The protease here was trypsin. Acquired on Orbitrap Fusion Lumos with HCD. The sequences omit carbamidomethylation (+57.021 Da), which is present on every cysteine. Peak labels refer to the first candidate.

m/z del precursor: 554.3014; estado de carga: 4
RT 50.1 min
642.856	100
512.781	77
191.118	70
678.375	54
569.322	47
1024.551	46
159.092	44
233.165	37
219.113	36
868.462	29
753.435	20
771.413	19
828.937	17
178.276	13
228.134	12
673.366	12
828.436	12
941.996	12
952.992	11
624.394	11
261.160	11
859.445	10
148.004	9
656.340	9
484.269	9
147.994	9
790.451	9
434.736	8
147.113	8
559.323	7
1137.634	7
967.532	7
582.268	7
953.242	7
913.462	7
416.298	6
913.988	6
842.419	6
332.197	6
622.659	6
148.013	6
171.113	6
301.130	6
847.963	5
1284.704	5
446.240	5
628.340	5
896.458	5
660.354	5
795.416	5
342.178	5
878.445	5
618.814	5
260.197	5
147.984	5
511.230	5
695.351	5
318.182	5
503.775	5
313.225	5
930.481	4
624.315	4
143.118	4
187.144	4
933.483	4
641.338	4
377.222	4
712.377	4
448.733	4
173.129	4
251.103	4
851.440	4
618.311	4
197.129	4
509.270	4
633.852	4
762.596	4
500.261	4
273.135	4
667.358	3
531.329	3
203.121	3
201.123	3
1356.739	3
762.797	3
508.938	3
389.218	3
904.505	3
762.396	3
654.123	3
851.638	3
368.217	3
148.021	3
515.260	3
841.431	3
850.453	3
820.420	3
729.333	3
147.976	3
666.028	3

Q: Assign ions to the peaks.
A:
- 143.118: internal LG-CO
- 147.113: y1
- 159.092: imm(W)
- 171.113: internal LG
- 191.118: a2
- 219.113: b2
- 228.134: internal LN
- 233.165: internal FL-CO
- 260.197: y2
- 261.160: internal FL
- 273.135: internal NW-CO
- 301.130: internal NW
- 318.182: internal FLG
- 332.197: b3
- 342.178: internal GGLN
- 368.217: y6-H2O^2
- 377.222: y6^2
- 389.218: b4
- 416.298: y3
- 434.736: y7^2
- 446.240: b5
- 484.269: y8^2
- 503.775: y9-H2O^2
- 512.781: y9^2
- 531.329: a6
- 559.323: b6
- 569.322: y10^2
- 624.394: y5
- 628.340: y17^3
- 633.852: y11-H2O^2
- 642.856: y11^2
- 656.340: b7-NH3
- 666.028: y18^3
- 673.366: b7
- 678.375: y12^2
- 753.435: y6
- 771.413: y13^2
- 828.436: y14^2
- 828.937: y14^2 isotope
- 841.431: b8-H2O
- 842.419: b8-NH3
- 850.453: y7-H2O
- 851.440: y7-NH3
- 859.445: b8
- 868.462: y7
- 913.462: b9-NH3
- 930.481: b9
- 933.483: y17-NH3^2
- 941.996: y17^2
- 967.532: y8
- 1024.551: y9
- 1137.634: y10
- 1284.704: y11

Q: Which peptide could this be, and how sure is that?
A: AFLGGLNWAFIGVDEAHRLK (prob. 99%)